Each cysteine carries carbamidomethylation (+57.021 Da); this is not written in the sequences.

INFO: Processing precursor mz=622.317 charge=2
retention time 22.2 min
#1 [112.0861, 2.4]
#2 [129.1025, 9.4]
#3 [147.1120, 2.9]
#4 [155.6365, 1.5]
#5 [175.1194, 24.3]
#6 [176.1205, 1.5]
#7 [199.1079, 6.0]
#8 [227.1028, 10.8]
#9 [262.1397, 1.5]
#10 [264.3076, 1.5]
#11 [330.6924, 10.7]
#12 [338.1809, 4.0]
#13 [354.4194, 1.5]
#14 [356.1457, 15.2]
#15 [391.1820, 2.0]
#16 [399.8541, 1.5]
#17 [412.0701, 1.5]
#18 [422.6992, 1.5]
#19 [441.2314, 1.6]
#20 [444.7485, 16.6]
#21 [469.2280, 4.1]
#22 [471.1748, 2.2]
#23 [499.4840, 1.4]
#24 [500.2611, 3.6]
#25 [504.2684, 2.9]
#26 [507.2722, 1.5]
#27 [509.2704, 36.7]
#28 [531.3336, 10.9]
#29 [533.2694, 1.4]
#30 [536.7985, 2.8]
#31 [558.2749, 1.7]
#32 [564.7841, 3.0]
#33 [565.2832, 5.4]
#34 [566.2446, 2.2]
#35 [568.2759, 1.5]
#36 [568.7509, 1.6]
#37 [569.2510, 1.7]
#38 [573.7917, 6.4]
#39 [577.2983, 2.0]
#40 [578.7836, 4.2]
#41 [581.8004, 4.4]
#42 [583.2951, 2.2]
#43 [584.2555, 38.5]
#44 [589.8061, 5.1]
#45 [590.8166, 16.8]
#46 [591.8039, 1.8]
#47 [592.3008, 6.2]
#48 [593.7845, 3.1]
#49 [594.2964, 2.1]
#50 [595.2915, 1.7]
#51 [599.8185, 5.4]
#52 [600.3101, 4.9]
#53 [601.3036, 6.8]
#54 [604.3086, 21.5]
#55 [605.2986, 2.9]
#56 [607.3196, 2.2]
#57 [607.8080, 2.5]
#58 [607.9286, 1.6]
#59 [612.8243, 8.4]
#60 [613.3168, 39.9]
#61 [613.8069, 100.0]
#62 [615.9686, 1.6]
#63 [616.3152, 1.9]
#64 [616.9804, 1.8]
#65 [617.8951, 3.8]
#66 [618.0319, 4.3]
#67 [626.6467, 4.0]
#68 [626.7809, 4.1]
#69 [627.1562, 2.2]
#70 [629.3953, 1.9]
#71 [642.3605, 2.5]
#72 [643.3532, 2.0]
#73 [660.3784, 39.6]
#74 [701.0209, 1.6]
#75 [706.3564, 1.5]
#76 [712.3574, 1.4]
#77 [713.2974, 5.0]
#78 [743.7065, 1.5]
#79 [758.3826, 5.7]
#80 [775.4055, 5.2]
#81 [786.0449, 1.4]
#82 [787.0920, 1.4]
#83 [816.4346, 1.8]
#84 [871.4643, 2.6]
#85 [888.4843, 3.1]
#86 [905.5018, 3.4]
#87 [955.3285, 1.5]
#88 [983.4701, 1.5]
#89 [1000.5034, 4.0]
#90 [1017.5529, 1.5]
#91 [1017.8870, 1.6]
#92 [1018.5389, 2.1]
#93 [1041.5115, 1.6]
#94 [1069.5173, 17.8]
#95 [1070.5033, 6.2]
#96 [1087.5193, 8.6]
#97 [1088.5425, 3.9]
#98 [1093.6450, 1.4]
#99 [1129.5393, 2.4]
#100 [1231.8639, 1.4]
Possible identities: {"PEEIDESLRR": 0.99}
Monoisotopic mass: 1242.6204 Da
Backbone bonds with an ion: 7 of 9
Neutral mass: 1242.619 Da
Residues the ladder does not order: S7-R9
Ion assignments: 613.8069 [precursor-NH3(2+)], 613.3168 [precursor-H2O(2+)], 660.3784 [y5], 584.2555 [b5], 509.2704 [y8(2+)], 175.1194 [y1], 1069.5173 [b9], 444.7485 [y7(2+)], 356.1457 [b3], 531.3336 [y4], 227.1028 [b2], 330.6924 [y5(2+)], 573.7917 [y9(2+)], 199.1079 [a2], 758.3826 [y6-NH3], 565.2832 [y9-NH3(2+)], 775.4055 [y6], 713.2974 [b6], 469.2280 [b4], 1000.5034 [y8-NH3], 500.2611 [y8-H2O(2+)], 888.4843 [y7], 564.7841 [y9-H2O(2+)], 871.4643 [y7-NH3], 1129.5393 [y9-NH3], 112.0861 [Imm-R-NH3], 566.2446 [b5-H2O], 643.3532 [y5-NH3], 441.2314 [a4], 176.1205 [y1+i]

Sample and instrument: The sample: run type: standard. Fragmentation = HCD. Material: synthetic peptides.